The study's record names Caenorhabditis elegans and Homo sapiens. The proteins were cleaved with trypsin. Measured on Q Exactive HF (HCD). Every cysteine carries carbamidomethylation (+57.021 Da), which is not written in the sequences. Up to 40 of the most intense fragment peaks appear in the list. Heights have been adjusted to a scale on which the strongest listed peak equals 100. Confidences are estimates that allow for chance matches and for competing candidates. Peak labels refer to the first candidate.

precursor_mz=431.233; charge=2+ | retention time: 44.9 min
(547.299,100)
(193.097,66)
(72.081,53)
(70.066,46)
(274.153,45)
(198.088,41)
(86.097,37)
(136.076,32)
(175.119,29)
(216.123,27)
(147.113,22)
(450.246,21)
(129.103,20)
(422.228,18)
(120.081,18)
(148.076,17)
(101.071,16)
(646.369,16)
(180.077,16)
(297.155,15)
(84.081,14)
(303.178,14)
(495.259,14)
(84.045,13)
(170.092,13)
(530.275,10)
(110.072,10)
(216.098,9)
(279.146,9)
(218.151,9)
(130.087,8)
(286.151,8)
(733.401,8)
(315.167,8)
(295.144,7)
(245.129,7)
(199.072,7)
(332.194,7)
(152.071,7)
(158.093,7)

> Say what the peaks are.
175.119: y1, 303.178: y2, 450.246: y3, 547.299: y4, 274.153: y4 2+, 646.369: y5, 733.401: y6, 216.098: b2, 315.167: b3, 158.093: y1-NH3, 286.151: y2-NH3, 530.275: y4-NH3, 198.088: b2-H2O, 199.072: b2-NH3, 297.155: b3-H2O, 101.071: a1, 422.228: precursor-H2O 2+, 245.129: PF internal, 70.066: Imm-P, 72.081: Imm-V, 84.045: Imm-Q-NH3, 120.081: Imm-F

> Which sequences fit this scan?
QSVPFQR 99%

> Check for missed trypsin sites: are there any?
None.

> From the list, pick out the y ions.
y1, y2, y3, y4, y5 and y6.

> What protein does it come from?
RRM domain-containing protein (rnp-5, Q21155, Caenorhabditis elegans), residues 214 to 220.

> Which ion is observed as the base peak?
The signal at m/z 547.299 is annotated y4: the last 4 residues (PFQR), charge 1+.